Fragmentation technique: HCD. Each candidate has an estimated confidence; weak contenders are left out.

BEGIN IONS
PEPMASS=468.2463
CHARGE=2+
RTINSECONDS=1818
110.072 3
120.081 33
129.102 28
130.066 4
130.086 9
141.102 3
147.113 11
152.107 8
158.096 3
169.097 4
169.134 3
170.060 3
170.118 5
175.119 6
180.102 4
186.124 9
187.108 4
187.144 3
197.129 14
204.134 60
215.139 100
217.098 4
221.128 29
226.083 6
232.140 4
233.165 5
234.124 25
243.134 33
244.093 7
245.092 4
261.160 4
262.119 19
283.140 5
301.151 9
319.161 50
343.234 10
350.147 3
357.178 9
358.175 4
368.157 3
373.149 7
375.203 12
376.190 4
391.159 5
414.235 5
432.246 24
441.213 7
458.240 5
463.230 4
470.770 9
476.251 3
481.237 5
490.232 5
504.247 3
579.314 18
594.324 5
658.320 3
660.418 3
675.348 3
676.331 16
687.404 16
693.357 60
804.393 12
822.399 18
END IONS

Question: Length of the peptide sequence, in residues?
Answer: Number of residues: 8.

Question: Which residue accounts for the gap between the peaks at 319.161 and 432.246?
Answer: Here the gap is 113.085, a match for leucine or isoleucine (L/I) with its residue mass of 113.084.

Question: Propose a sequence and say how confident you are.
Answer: LENFIDGK
Probability: 99%

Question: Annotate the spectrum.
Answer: y1 at 147.113 | y2 at 204.134 | y3 at 319.161 | y4 at 432.246 | y5 at 579.314 | y6 at 693.357 | y7 at 822.399 | b2 at 243.134 | b3 at 357.178 | b4 at 504.247 | y1-H2O at 129.102 | y1-NH3 at 130.086 | y2-H2O at 186.124 | y2-NH3 at 187.108 | y3-H2O at 301.151 | y4-H2O at 414.235 | y6-H2O at 675.348 | y6-NH3 at 676.331 | y7-H2O at 804.393 | a2 at 215.139 | a4 at 476.251 | internal EN-H2O at 226.083 | internal FI-CO at 233.165 | internal NF-CO at 234.124 | internal EN at 244.093 | internal FI at 261.160 | internal NF at 262.119 | internal ENF-H2O at 373.149 | internal NFI at 375.203 | internal FID at 376.190 | internal ENF at 391.159 | internal NFID at 490.232 | Imm-F at 120.081

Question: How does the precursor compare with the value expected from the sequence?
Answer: Error in ppm: +2.2 (calculated m/z 468.2453).

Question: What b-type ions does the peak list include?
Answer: b2, b3 and b4.

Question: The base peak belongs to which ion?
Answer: Ion: a2. m/z: 215.139. Corresponds to the first 2 residues (LE), charge 1+, minus CO.